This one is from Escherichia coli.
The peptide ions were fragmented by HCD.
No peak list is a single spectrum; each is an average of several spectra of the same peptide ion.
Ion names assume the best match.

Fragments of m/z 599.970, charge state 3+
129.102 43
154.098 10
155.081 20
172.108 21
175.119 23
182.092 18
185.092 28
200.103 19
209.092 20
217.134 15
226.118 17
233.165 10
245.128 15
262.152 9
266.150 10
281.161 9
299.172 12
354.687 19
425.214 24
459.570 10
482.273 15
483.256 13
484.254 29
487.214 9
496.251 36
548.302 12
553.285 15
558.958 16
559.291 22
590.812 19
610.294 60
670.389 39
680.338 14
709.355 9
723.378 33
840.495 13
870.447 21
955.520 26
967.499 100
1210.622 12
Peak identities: y1+ at 175.119 | y2+ at 262.152 | y3+ at 425.214 | y4+ at 496.251 | y5+ at 610.294 | y6+ at 723.378 | y7+ at 870.447 | y8+ at 967.499 | y8++ at 484.254 | y9++ at 548.302 | y10+ at 1210.622 | b2+ at 200.103 | b3+ at 299.172 | y2-NH3+ at 245.128 | b2-H2O+ at 182.092 | b3-H2O+ at 281.161 | a2+ at 172.108
First choice: QAVTM(cam)DKPFLNAYSR
Certainty: 0.95
Explained intensity: 52%
Bond coverage: 12 of 14
Order taken from the database: Q1-A2, T4-M5